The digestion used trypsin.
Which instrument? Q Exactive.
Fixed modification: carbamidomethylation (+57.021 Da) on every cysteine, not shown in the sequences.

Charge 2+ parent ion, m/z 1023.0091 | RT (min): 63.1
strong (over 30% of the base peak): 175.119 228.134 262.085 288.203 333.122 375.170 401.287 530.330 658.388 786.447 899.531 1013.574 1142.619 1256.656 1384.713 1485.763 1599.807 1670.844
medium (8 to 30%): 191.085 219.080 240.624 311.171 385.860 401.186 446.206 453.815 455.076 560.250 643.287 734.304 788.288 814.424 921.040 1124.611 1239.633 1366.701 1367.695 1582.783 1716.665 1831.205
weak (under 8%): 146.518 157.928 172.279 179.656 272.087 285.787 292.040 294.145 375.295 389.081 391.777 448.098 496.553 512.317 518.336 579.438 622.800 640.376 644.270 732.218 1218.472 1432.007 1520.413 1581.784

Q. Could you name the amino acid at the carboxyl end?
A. That is arginine (R).

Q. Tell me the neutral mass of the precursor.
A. Using (m/z − 1.00728) × 2, the mass is 2044.004 Da.

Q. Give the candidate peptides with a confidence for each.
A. LNM[Oxidation]ANTQNENLQQELLR (firm)

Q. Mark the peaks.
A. 175.119 y1; 191.085 internal M[Oxidation]A-CO; 219.080 internal M[Oxidation]A; 228.134 b2; 262.085 internal NM[Oxidation]; 288.203 y2; 311.171 b3-CH4SO; 333.122 internal NM[Oxidation]A; 375.170 b3; 401.287 y3; 446.206 b4; 512.317 y4-H2O; 530.330 y4; 560.250 b5; 640.376 y5-H2O; 643.287 b6-H2O; 644.270 b6-NH3; 658.388 y5; 786.447 y6; 899.531 y7; 1013.574 y8; 1124.611 y9-H2O; 1142.619 y9; 1239.633 y10-NH3; 1256.656 y10; 1366.701 y11-H2O; 1367.695 y11-NH3; 1384.713 y11; 1485.763 y12; 1581.784 y13-H2O; 1582.783 y13-NH3; 1599.807 y13; 1670.844 y14

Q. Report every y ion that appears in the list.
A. y1, y2, y3, y4, y5, y6, y7, y8, y9, y10, y11, y12, y13 and y14.

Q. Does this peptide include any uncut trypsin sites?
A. None were missed.